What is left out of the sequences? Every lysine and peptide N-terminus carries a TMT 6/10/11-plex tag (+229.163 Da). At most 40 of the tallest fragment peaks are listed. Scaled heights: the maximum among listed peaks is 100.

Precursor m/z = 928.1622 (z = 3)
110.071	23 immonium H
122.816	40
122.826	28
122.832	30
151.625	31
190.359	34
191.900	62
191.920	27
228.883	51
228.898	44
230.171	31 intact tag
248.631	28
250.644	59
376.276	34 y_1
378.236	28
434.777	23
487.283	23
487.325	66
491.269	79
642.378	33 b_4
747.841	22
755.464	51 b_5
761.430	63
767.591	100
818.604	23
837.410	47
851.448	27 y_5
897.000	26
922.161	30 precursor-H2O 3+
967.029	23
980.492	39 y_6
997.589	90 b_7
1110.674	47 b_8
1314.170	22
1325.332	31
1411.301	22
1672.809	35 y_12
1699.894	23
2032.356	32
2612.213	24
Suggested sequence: GIQNILEIPLTDHEEESMQK (fairly confident, 90%)
Molecular formula: C115[13C]8H202N28[15N]2O40S; Error: +0.8 ppm; Matched intensity: 28%; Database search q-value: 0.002; Neutral mass: 2781.465 Da; Order taken from the database: G1-N4, L6-E7, P9-E14, E16-Q19

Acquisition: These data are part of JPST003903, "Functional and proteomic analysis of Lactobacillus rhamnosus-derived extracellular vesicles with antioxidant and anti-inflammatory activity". Derived from Lacticaseibacillus rhamnosus. Experimental condition: strain: BS-Pro-8 (KCTC 15876BP); material: bacterial vesicles (extracellular vesicles and cell-derived vesicles, pooled); method: TMT 6-plex, nano-LC C18, Orbitrap Exploris 480; tmt channels: extracellular vesicles and cell-derived vesicles. Protease for the digest: trypsin. Precursors were fragmented using HCD.